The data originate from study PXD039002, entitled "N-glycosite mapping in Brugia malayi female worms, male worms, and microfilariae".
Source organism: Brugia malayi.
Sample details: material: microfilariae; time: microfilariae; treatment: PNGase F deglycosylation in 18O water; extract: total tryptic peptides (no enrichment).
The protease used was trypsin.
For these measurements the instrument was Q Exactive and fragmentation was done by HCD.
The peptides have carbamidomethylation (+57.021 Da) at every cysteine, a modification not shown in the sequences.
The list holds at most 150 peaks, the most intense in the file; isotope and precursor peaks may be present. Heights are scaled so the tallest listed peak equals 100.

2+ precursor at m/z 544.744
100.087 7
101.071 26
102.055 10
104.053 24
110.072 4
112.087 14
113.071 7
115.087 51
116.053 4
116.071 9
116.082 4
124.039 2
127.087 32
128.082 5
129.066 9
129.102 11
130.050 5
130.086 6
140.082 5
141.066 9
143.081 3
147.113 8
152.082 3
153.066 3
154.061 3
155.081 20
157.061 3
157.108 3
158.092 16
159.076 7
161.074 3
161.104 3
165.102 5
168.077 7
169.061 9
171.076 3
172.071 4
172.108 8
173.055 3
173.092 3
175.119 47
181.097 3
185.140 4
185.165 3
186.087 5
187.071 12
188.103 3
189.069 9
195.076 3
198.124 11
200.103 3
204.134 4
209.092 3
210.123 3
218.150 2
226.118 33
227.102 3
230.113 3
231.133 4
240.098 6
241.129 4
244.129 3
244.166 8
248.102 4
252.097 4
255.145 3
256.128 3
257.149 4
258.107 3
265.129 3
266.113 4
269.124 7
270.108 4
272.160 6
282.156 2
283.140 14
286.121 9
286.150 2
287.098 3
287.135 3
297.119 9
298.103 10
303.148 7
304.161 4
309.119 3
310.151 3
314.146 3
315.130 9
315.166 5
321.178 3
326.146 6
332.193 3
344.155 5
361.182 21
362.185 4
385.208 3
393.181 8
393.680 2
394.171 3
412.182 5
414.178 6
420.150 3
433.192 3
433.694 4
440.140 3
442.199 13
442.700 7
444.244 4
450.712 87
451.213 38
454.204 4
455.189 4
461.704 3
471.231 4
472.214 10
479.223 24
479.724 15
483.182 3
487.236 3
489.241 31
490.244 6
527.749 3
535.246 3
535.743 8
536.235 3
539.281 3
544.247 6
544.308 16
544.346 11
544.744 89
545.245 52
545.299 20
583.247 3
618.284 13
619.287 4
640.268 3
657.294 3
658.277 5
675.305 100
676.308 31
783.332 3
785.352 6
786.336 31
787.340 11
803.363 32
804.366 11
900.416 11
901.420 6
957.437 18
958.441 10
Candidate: MGPQGEQGER - 0.99
Modified residues: none
Molecular formula: C42H69N15O17S
Backbone bonds with an ion: 9 of 9
Fragment matches: 675.305 [y6], 544.744 [prec++], 450.712 [y8++], 545.245 [prec++ isotope], 175.119 [y1], 451.213 [y8++ isotope], 226.118 [int(PQ)], 127.087 [int(GP-CO)], 803.363 [y7], 676.308 [y6 isotope], 489.241 [y4], 786.336 [y7-NH3], 101.071 [Imm-Q], 479.223 [y9++], 104.053 [Imm-M], 361.182 [y3], 155.081 [int(GP)], 957.437 [y9], 158.092 [y1-NH3], 479.724 [y9++ isotope], 283.140 [int(GPQ)], 112.087 [Imm-R-NH3], 618.284 [y5], 442.199 [y8-NH3++], 187.071 [int(GE)], 900.416 [y8], 787.340 [y7-NH3 isotope], 198.124 [int(PQ-CO)], 804.366 [y7 isotope], 472.214 [y4-NH3], 102.055 [Imm-E], 958.441 [y9 isotope], 315.130 [int(QGE)], 189.069 [b2], 297.119 [int(QGE-H2O)], 286.121 [b3], 169.061 [int(GE-H2O)], 393.181 [y7-H2O++], 159.076 [int(GE-CO)], 442.700 [y8-NH3++ isotope], 785.352 [y7-H2O], 414.178 [b4], 240.098 [int(EQ-H2O)], 490.244 [y4 isotope], 901.420 [y8 isotope], 658.277 [y6-NH3], 186.087 [int(QG)], 344.155 [y3-NH3], 412.182 [int(PQGE)], 304.161 [y2], 471.231 [y4-H2O], 362.185 [y3 isotope], 619.287 [y5 isotope], 161.074 [a2], 157.108 [y1-H2O], 657.294 [y6-H2O], 536.235 [prec-NH3++], 287.135 [y2-NH3], 258.107 [int(EQ)], 230.113 [int(EQ-CO)], 286.150 [y2-H2O], 393.680 [y7-H2O++ isotope]